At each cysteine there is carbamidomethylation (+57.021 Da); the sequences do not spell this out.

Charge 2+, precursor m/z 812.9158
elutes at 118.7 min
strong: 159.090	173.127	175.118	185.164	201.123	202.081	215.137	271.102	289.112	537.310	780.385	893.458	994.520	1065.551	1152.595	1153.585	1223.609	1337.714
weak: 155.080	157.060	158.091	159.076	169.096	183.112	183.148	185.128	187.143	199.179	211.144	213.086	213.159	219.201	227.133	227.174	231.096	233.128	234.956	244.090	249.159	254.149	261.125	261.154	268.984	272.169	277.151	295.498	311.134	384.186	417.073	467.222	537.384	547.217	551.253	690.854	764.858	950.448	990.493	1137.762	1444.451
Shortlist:
- SNSLASATIEALYER (prob. 0.99)
Elemental formula: C69H113N19O26
Neutral mass: 1623.817 Da
Labelled peaks:
m/z 158.091: y1-NH3
m/z 159.076: AS internal
m/z 173.127: SL-CO internal
m/z 175.118: y1
m/z 183.112: SL-H2O internal
m/z 185.128: LA internal
m/z 187.143: TI-CO internal
m/z 201.123: SL internal
m/z 202.081: b2
m/z 215.137: TI internal
m/z 249.159: LY-CO internal
m/z 271.102: b3-H2O
m/z 277.151: LY internal
m/z 289.112: b3
m/z 384.186: b4-H2O
m/z 467.222: y3
m/z 780.385: y6
m/z 893.458: y7
m/z 994.520: y8
m/z 1065.551: y9
m/z 1223.609: y11

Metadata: Digestion protease: trypsin. Instrument: Q Exactive (fragmentation by HCD).